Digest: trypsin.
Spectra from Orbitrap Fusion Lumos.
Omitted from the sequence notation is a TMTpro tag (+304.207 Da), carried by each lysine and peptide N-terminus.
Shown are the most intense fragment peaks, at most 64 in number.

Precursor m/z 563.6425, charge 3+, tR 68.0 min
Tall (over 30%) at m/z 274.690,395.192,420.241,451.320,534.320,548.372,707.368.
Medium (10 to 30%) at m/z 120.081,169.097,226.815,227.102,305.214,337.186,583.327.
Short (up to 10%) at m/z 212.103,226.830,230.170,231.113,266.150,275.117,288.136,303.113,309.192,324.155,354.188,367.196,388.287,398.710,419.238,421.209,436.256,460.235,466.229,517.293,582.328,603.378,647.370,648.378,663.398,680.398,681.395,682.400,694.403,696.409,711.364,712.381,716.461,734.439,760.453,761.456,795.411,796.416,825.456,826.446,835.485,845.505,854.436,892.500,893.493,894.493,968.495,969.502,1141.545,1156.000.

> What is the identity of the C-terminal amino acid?
That is lysine (K).

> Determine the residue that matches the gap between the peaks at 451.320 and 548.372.
The distance between the peaks is 97.052, which fits the residue mass of proline (P), 97.053.

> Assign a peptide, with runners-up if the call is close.
DPW(+3.99)FTADPK
Certainty: fairly high

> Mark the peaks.
ion	m/z
imm(F)	120.08
y2^2	274.69
internal-PW(+3.99)	288.14
intact tag	305.21
b1	420.24
y1	451.32
b2	517.29
y2	548.37
y3	663.40
b3	707.37
y4	734.44
a4	826.45
y5	835.49
b4	854.44
b7	1141.55

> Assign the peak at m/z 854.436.
m/z 854.436 is b4: the first 4 residues (DPWF), charge 1+.

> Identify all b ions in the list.
b1, b2, b3, b4 and b7.